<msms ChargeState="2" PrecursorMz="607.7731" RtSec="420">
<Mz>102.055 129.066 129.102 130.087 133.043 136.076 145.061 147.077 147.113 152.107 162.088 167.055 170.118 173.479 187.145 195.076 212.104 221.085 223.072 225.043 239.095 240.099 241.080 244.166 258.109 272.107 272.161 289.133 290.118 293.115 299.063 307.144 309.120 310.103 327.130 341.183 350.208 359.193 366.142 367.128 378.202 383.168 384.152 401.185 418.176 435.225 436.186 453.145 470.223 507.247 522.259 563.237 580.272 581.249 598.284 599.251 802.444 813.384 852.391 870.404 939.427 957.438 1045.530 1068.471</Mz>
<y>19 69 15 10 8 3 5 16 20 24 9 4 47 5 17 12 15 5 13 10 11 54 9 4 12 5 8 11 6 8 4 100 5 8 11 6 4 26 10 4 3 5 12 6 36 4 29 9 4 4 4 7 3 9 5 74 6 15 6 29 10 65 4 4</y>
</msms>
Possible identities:
1) EQSGK(hib)YEC(cam)K [90%]
Modifications: hydroxyisobutyrylation on K5 and carbamidomethylation on C8
Mass error: +2.6 ppm
Share of listed intensity explained: 66%
Cleavages seen: 7 of 8
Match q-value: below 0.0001
Protein: Limbic system-associated membrane protein (Lsamp, Q8BLK3)
Species: Mus musculus
Residues the ladder does not order: E1-Q2
Assigned peaks: a1 at 102.055, y1-H2O at 129.102, y1-NH3 at 130.087, imm(C(cam)) at 133.043, imm(Y) at 136.076, internal SG at 145.061, y1 at 147.113, b2-H2O at 240.099, b2-NH3 at 241.080, internal GK(hib)-CO at 244.166, b2 at 258.109, internal GK(hib) at 272.161, y2-H2O at 289.133, y2-NH3 at 290.118, internal YE at 293.115, y2 at 307.144, b3-H2O at 327.130, internal SGK(hib)-H2O at 341.183, internal K(hib)Y-CO at 350.208, internal SGK(hib) at 359.193, internal K(hib)Y at 378.202, b4-H2O at 384.152, y3-H2O at 418.176, internal GK(hib)Y at 435.225, y3 at 436.186, internal YEC(cam) at 453.145, internal K(hib)YE at 507.247, internal SGK(hib)Y at 522.259, b5-H2O at 598.284, y4 at 599.251, y5 at 813.384, y6-H2O at 852.391, y6 at 870.404, y7-H2O at 939.427, y7 at 957.438, y8-NH3 at 1068.471

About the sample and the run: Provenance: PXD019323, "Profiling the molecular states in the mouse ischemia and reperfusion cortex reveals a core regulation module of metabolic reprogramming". The sample comes from Mus musculus. The digesting enzyme was trypsin. MS2 spectra: HCD, acquired on Q Exactive Plus.